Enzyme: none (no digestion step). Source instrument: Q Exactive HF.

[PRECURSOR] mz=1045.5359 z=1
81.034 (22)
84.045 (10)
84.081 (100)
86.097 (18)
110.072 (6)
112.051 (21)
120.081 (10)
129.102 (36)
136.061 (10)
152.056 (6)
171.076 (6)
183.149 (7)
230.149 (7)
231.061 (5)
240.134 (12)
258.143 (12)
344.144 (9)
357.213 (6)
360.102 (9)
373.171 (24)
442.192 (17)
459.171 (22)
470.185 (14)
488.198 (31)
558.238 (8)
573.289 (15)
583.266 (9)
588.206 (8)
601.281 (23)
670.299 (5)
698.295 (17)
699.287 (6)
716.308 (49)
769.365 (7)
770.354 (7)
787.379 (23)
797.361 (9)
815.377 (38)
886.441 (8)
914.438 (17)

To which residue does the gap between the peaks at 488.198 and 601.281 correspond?
Between the peaks lies a gap of 113.083, matching leucine or isoleucine (L/I), for which the residue mass is 113.084.

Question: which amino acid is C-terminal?
Leucine or isoleucine, written L/I.

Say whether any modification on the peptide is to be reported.
No, nothing to report.

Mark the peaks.
258.143: b(2)
373.171: b(3)
488.198: b(4)
601.281: b(5)
716.308: b(6)
815.377: b(7)
914.438: b(8)
470.185: b(4)-H2O
583.266: b(5)-H2O
698.295: b(6)-H2O
699.287: b(6)-NH3
797.361: b(7)-H2O
230.149: a(2)
573.289: a(5)
787.379: a(7)
231.061: internal DD
344.144: internal DDL
360.102: internal EDD
459.171: internal DDLD
84.045: imm. E-H2O
84.081: imm. K-NH3
86.097: imm. L/I

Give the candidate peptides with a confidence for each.
  KEDDLDVVL (confidence 90%)

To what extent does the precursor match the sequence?
Expected m/z 1045.5412; deviation -5.1 ppm.

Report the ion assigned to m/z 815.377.
The peak at m/z 815.377 is the ion b(7), which here means the first 7 residues (KEDDLDV), charge 1+.